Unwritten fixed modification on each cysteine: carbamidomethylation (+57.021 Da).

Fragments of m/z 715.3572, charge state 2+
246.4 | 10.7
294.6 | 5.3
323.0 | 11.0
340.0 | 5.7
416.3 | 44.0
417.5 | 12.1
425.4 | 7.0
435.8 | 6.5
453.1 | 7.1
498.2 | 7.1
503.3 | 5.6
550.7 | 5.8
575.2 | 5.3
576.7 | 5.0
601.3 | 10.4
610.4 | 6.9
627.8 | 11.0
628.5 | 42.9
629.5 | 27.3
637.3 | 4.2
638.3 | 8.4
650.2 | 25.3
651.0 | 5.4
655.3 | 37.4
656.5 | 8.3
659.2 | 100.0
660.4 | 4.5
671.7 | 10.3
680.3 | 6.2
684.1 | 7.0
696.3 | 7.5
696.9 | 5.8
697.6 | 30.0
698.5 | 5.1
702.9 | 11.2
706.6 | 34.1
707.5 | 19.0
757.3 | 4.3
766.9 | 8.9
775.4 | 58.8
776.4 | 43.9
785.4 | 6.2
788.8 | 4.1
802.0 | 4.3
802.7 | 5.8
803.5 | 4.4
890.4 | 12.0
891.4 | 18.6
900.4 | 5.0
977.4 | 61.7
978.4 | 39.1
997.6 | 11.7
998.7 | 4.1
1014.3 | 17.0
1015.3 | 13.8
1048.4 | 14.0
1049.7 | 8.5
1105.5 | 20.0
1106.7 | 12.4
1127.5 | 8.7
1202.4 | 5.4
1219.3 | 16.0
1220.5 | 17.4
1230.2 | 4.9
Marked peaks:
ion	m/z
y4	416.3
y6 +PD	628.5
y7 +F	775.4
y8 +D	890.4
y9 +S	977.4
y10 +A	1048.4
y11 +G	1105.5
y13(2+) +PN	659.2
b5	453.1
b7 +SD	655.3
b10 +FPD	1014.3
y7-H2O	757.3
y12-H2O(2+)	601.3
b7-H2O	637.3
b7-NH3	638.3
b8-NH3	785.4
precursor-H2O(2+)	706.6
b7 isotope	656.5
y9 isotope	978.4
b10 isotope	1015.3
y11 isotope	1106.7
Candidates:
* LPNGASDFPDAVAR | 99%
PTMs: none; Calculated mass: 1428.6997 Da; Share of listed intensity explained: 56%; Cleavages seen: 8 of 13; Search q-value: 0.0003

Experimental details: Species of origin: Oryza sativa. The sample: material: undifferentiated cultured cells; extract: tryptic digest; fraction: IEF fraction 1. Proteolysis was carried out with trypsin. Measurements were performed with LTQ Orbitrap as the instrument. The fragment scans are low resolution (about ±0.5 m/z).